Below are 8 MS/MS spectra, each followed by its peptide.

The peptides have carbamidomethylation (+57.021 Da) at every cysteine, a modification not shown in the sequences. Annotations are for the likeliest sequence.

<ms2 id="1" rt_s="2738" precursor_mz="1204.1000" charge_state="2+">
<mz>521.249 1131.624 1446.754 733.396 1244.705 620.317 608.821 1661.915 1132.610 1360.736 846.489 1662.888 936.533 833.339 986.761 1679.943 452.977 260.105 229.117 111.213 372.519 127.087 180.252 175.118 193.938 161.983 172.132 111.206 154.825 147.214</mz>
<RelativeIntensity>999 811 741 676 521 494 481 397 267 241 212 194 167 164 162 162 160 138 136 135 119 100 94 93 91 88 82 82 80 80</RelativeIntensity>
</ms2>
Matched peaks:
* 175.118 = y1
* 521.249 = y5
* 620.317 = y6
* 733.396 = y7
* 846.489 = y8
* 1131.624 = y11
* 1244.705 = y12
* 1446.754 = y14
* 1661.915 = y16
* 229.117 = int(EV)
* 260.105 = int(MQ)
Best hit: AMQDAEVSKSDIGEVILVGGMTR via the M+1 peak
Reliability: high
Runners-up: none in contention
Modified residues: none

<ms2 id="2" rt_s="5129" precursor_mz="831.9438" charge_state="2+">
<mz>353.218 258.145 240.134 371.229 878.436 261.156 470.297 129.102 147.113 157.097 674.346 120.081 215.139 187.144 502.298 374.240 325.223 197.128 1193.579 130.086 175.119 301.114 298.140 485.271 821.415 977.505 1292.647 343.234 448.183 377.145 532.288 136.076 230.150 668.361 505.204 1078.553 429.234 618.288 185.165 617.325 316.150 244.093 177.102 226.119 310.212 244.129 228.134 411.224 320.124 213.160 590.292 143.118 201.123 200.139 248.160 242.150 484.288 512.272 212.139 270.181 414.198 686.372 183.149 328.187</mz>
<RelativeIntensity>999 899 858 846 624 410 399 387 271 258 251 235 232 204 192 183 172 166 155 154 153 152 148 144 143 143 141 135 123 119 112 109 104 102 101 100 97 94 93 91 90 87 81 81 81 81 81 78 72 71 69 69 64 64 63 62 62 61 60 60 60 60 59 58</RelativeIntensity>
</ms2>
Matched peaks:
* 147.113 = y1
* 261.156 = y2
* 374.240 = y3
* 502.298 = y4
* 617.325 = y5
* 674.346 = y6
* 821.415 = y7
* 878.436 = y8
* 977.505 = y9
* 1078.553 = y10
* 1193.579 = y11
* 1292.647 = y12
* 157.097 = b1
* 258.145 = b2
* 371.229 = b3
* 470.297 = b4
* 686.372 = b6
* 130.086 = y1-NH3
* 244.129 = y2-NH3
* 484.288 = y4-H2O
* 485.271 = y4-NH3
* 240.134 = b2-H2O
* 353.218 = b3-H2O
* 668.361 = b6-H2O
* 129.102 = a1
* 230.150 = a2
* 343.234 = a3
* 185.165 = int(IV-CO)
* 187.144 = int(TI-CO)
* 197.128 = int(TI-H2O)
* 200.139 = int(IN-CO)
* 201.123 = int(TV)
* 213.160 = int(IV)
* 215.139 = int(TI)
* 228.134 = int(IN)
* 242.150 = int(QI)
* 244.093 = int(DQ)
* 298.140 = int(VDT-H2O)
* 301.114 = int(GDQ)
* 316.150 = int(VDT)
* 320.124 = int(FGD)
* 328.187 = int(IVD)
* 377.145 = int(GFGD)
* 414.198 = int(GDQI)
* 429.234 = int(TIVD)
* 448.183 = int(FGDQ)
* 120.081 = imm F
Best hit: [Carbamyl]-LTIVDTVGFGDQINK
Reliability: very high
Runners-up: none in contention
Modified residues: carbamylation on the N-terminus

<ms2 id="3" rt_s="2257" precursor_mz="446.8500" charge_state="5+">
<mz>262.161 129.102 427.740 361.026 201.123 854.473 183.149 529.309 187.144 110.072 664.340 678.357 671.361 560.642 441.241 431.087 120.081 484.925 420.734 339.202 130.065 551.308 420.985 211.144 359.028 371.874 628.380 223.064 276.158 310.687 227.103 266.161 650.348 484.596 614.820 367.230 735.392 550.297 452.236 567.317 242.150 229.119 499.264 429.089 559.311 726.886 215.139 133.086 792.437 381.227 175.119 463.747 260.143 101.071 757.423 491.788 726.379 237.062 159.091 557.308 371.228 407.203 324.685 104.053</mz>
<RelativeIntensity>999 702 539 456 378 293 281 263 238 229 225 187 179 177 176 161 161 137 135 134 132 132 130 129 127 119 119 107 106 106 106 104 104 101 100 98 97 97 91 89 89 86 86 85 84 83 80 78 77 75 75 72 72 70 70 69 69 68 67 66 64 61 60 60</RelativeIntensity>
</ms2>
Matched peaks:
* 276.158 = y2
* 529.309 = y4
* 628.380 = y5
* 757.423 = y6
* 854.473 = y7
* 427.740 = y7 2+
* 491.788 = y8 2+
* 557.308 = y9 2+
* 371.874 = y9 3+
* 614.820 = y10 2+
* 671.361 = y11 2+
* 735.392 = y12 2+
* 560.642 = y14 3+
* 266.161 = b2
* 452.236 = b3
* 551.308 = b4
* 324.685 = b5 2+
* 381.227 = b6 2+
* 559.311 = b9 2+
* 129.102 = y1-H2O
* 726.886 = y12-NH3 2+
* 339.202 = int(PLQ)
* 567.317 = int(PLQID)
* 101.071 = imm Q
* 104.053 = imm M
* 110.072 = imm H
* 159.091 = imm W
Best hit: HKWVPLQIDMKPEVPREK
Reliability: very high
Runners-up: none in contention
Modified residues: none

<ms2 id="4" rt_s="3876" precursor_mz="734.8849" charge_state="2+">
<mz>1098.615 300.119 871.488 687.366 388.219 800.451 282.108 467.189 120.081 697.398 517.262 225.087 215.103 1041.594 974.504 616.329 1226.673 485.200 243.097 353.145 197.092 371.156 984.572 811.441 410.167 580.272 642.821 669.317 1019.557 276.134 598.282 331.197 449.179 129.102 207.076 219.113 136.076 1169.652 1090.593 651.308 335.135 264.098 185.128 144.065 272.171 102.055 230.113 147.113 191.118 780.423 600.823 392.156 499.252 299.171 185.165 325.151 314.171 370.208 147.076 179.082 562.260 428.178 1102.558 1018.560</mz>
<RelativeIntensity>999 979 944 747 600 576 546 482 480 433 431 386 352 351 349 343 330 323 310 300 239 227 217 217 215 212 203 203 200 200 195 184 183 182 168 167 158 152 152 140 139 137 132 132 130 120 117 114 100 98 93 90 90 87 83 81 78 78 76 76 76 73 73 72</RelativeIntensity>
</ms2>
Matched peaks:
* 147.113 = y1
* 331.197 = y3
* 388.219 = y4
* 517.262 = y5
* 616.329 = y6
* 687.366 = y7
* 800.451 = y8
* 871.488 = y9
* 984.572 = y10
* 1041.594 = y11
* 1098.615 = y12
* 1169.652 = y13
* 1226.673 = y14
* 243.097 = b2
* 300.119 = b3
* 371.156 = b4
* 428.178 = b5
* 485.200 = b6
* 598.282 = b7
* 669.317 = b8
* 129.102 = y1-H2O
* 314.171 = y3-NH3
* 370.208 = y4-H2O
* 499.252 = y5-H2O
* 225.087 = b2-H2O
* 282.108 = b3-H2O
* 353.145 = b4-H2O
* 410.167 = b5-H2O
* 467.189 = b6-H2O
* 580.272 = b7-H2O
* 651.308 = b8-H2O
* 144.065 = a1
* 215.103 = a2
* 185.128 = int(LA)
* 299.171 = int(AGGL)
* 102.055 = imm E
Best hit: [Acetyl]-EAGAGGLAIAVEGPSK
Reliability: very high
Runners-up: none in contention
Modified residues: acetylation on the N-terminus

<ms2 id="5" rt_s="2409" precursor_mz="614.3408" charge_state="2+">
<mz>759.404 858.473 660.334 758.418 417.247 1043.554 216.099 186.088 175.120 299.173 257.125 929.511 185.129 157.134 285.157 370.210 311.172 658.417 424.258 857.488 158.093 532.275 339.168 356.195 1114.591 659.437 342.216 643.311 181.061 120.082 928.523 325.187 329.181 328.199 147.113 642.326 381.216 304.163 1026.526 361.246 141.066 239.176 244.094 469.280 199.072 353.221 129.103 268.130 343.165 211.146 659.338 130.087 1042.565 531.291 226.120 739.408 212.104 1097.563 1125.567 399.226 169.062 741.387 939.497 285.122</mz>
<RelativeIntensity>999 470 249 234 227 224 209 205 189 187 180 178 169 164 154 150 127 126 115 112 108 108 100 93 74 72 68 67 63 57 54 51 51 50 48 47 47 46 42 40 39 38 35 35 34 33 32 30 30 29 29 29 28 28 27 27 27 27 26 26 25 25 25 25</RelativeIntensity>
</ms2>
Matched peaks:
* 175.120 = y1
* 304.163 = y2
* 417.247 = y3
* 532.275 = y4
* 660.334 = y5
* 759.404 = y6
* 858.473 = y7
* 929.511 = y8
* 1043.554 = y9
* 1114.591 = y10
* 185.129 = b2
* 299.173 = b3
* 370.210 = b4
* 469.280 = b5
* 158.093 = y1-NH3
* 642.326 = y5-H2O
* 643.311 = y5-NH3
* 741.387 = y6-H2O
* 1026.526 = y9-NH3
* 1097.563 = y10-NH3
* 157.134 = a2
* 342.216 = a4
* 186.088 = int(AN)
* 216.099 = int(QN[Deamidated]-CO)
* 244.094 = int(QN[Deamidated])
* 257.125 = int(ANA)
* 285.157 = int(NAV)
* 343.165 = int(VQN[Deamidated])
* 356.195 = int(ANAV)
Best hit: IANAVVQN[Deamidated]LER
Reliability: high
Runners-up: IANAVVQ[Deamidated]NLER - very low
The site of the modification is ambiguous.
Modified residues: deamidation on N8

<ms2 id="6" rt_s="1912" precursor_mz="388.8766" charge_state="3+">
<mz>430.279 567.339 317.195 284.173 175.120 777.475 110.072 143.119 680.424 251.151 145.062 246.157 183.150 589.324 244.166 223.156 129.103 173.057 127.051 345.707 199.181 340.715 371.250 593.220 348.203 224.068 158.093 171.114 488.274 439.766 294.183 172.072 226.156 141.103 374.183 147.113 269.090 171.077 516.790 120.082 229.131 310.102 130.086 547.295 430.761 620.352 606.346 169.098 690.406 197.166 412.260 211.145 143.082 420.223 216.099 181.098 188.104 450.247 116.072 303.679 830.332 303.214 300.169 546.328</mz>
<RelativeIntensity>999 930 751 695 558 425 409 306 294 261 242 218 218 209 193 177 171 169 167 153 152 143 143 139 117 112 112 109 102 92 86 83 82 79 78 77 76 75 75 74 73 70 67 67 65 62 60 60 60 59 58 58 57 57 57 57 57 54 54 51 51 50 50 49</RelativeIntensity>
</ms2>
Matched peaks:
* 175.120 = y1
* 246.157 = y2
* 317.195 = y3
* 430.279 = y4
* 567.339 = y5
* 284.173 = y5 2+
* 680.424 = y6
* 340.715 = y6 2+
* 777.475 = y7
* 439.766 = y8 2+
* 173.057 = b2
* 158.093 = y1-NH3
* 229.131 = y2-NH3
* 300.169 = y3-NH3
* 430.761 = y8-H2O 2+
* 488.274 = y9-NH3 2+
* 516.790 = y10-NH3 2+
* 269.090 = b3-H2O
* 145.062 = a2
* 143.082 = int(AA)
* 172.072 = int(GN)
* 183.150 = int(PL-CO)
* 188.104 = int(NT-CO)
* 211.145 = int(PL)
* 216.099 = int(NT)
* 223.156 = int(LH-CO)
* 251.151 = int(LH)
* 348.203 = int(PLH)
* 110.072 = imm H
Best hit: N[Deamidated]GNTPLHIAAR
Reliability: high
Runners-up: NGN[Deamidated]TPLHIAAR - very low
The site of the modification is ambiguous.
Modified residues: deamidation on N1

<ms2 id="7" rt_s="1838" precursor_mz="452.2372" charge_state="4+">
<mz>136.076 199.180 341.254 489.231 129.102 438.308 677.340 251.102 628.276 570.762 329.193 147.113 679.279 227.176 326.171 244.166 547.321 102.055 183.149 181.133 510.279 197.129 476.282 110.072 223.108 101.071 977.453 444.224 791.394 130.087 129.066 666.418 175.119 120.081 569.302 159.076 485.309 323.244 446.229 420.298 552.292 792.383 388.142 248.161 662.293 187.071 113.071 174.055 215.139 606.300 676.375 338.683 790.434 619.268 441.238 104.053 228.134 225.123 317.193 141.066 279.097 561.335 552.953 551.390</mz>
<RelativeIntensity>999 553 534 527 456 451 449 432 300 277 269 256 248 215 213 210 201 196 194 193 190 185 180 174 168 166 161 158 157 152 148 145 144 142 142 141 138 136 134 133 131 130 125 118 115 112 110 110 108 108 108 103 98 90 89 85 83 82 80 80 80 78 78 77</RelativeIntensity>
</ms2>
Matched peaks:
* 147.113 = y1
* 248.161 = y2
* 561.335 = y5
* 338.683 = y6 2+
* 791.394 = y7
* 977.453 = y9
* 489.231 = y9 2+
* 570.762 = y10 2+
* 628.276 = y11 2+
* 341.254 = b3
* 438.308 = b4
* 551.390 = b5
* 666.418 = b6
* 129.102 = y1-H2O
* 130.087 = y1-NH3
* 619.268 = y11-H2O 2+
* 323.244 = b3-H2O
* 420.298 = b4-H2O
* 326.171 = int(PLD)
* 102.055 = imm E
* 136.076 = imm Y
Best hit: KLVPLDYGEDDKNATK
Reliability: very high
Runners-up: none in contention
Modified residues: none

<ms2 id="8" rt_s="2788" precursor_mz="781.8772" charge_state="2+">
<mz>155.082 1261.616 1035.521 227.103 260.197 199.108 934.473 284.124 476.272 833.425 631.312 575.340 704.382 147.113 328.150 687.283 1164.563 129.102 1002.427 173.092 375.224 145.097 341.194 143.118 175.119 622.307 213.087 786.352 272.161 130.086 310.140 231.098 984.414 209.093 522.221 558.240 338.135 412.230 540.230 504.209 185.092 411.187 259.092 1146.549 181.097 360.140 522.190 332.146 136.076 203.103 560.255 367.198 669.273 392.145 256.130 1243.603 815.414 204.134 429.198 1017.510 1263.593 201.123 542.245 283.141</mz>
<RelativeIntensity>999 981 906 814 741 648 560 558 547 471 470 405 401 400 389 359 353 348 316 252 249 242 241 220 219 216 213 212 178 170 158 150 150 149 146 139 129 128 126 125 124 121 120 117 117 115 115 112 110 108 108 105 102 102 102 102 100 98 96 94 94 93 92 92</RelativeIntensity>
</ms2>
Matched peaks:
* 147.113 = y1
* 260.197 = y2
* 375.224 = y3
* 476.272 = y4
* 575.340 = y5
* 704.382 = y6
* 833.425 = y7
* 934.473 = y8
* 1035.521 = y9
* 1164.563 = y10
* 1261.616 = y11
* 631.312 = y11 2+
* 173.092 = b2
* 129.102 = y1-H2O
* 130.086 = y1-NH3
* 815.414 = y7-H2O
* 1017.510 = y9-H2O
* 1146.549 = y10-H2O
* 1243.603 = y11-H2O
* 622.307 = y11-H2O 2+
* 155.082 = b2-H2O
* 284.124 = b3-H2O
* 145.097 = a2
* 185.092 = int(TT-H2O)
* 199.108 = int(Q[Deamidated]P-CO)
* 201.123 = int(VT)
* 203.103 = int(TT)
* 213.087 = int(TQ[Deamidated]-H2O)
* 227.103 = int(Q[Deamidated]P)
* 231.098 = int(TQ[Deamidated])
* 259.092 = int(EE)
* 310.140 = int(TQ[Deamidated]P-H2O)
* 328.150 = int(TQ[Deamidated]P)
* 332.146 = int(ETT)
* 360.140 = int(TEE)
* 429.198 = int(PETT)
* 558.240 = int(PETTE)
* 687.283 = int(PETTEE)
Best hit: ATQ[Deamidated]PETTEEVTDLK
Reliability: high
Runners-up: none in contention
Modified residues: deamidation on Q3

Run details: Species sampled: Homo sapiens. enzyme=trypsin. Fragmented using HCD.